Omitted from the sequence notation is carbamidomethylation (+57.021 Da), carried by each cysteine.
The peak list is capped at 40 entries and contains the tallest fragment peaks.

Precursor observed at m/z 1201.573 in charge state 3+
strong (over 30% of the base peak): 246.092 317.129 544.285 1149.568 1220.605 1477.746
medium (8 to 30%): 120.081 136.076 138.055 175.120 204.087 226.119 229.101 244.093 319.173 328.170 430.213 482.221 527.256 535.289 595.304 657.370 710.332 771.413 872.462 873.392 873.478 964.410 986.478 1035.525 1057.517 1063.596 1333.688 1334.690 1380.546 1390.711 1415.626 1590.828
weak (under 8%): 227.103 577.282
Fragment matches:
m/z 120.081: imm. F
m/z 136.076: imm. Y
m/z 175.120: y1
m/z 226.119: internal-PQ
m/z 229.101: internal-PM
m/z 246.092: b2
m/z 317.129: b3
m/z 319.173: y3
m/z 328.170: internal-PMV
m/z 430.213: b4
m/z 527.256: y5-NH3
m/z 544.285: y5
m/z 577.282: b5
m/z 657.370: y6
m/z 771.413: y7
m/z 872.462: y8
m/z 964.410: b8
m/z 1035.525: y9
m/z 1149.568: y10
m/z 1220.605: y11
m/z 1333.688: y12
m/z 1334.690: y12 iso1
m/z 1380.546: b12-H2O
m/z 1390.711: y13
m/z 1477.746: y14
m/z 1590.828: y15
Likeliest peptide: NMALFEEEMDTSPMVSSLLSGLANYTNLPQGSR
Confidence: very strong
Modified residues: none; Calculated mass: 3601.6739 Da; Bond coverage: 18 of 32; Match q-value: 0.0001; Order not shown by the fragments: N1-M2, M9-L18, P29-Q30, G31-S32

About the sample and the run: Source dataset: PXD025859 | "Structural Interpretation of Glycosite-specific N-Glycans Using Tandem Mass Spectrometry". Experimental condition: organism: Mus musculus; material: brain; treatment: untreated; extract: MAX glycopeptide enrichment. Enzyme used for proteolysis: trypsin. Setup: Orbitrap Fusion Lumos, HCD.